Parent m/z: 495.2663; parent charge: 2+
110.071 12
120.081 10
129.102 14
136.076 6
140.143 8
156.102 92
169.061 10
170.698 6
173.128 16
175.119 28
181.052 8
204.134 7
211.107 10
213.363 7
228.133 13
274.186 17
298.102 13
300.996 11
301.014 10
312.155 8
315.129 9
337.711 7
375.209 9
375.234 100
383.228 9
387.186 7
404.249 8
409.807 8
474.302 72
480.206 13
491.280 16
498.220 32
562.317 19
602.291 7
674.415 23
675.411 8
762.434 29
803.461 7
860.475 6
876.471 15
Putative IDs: {"EGEK[+72.0211]VTVR": 0.90}
Theoretical neutral mass: 988.5189 Da
Precursor error: -0.9 ppm
Cleavages seen: 7 of 7
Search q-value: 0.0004
Order not fixed by the main ion series: none
Interpreted peaks: 169.061 (b2-H2O), 175.119 (y1), 274.186 (y2), 298.102 (b3-H2O), 337.711 (y5(2+)), 375.234 (y3), 387.186 (int. GEK[+72.0211]), 474.302 (y4), 498.220 (b4-H2O), 674.415 (y5), 803.461 (y6), 860.475 (y7)

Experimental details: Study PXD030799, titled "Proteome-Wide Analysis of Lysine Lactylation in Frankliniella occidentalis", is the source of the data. Source species: Frankliniella sp. BIOUG14947-G11. Recorded for this sample: material: whole insect; extract: anti-lactyllysine immunoaffinity enrichment. Protein cleavage by trypsin. Instrument: Q Exactive HF (fragmentation by HCD).